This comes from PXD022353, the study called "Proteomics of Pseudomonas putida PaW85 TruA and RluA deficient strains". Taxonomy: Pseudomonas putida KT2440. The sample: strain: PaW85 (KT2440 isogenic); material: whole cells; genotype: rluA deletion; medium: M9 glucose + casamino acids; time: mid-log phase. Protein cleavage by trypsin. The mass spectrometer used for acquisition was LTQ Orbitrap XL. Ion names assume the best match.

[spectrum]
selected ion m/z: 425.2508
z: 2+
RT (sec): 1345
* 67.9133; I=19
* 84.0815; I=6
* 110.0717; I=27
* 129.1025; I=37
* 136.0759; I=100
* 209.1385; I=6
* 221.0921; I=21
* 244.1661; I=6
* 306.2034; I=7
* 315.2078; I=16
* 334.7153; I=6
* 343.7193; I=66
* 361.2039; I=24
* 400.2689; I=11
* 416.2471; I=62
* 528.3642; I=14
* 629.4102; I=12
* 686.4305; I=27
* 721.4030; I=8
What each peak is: 244.1661 -> y2 +PK; 400.2689 -> y3 +R; 528.3642 -> y4 +K; 629.4102 -> y5 +T; 315.2078 -> y5^2; 686.4305 -> y6 +G; 343.7193 -> y6^2; 221.0921 -> b2 +YG; 129.1025 -> y1-18; 306.2034 -> y5-18^2; 334.7153 -> y6-18^2; 416.2471 -> p-18^2; 84.0815 -> immonium K-17; 136.0759 -> immonium Y
Rank 1: YGTKRPK - very strong, 99%
Chemical formula: C38H64N12O10
Precursor mass error: +0.2 ppm
Source protein: Small ribosomal subunit protein uS12 (rpsL, Q88QP0)
Residues: 117-123
Organism: Pseudomonas putida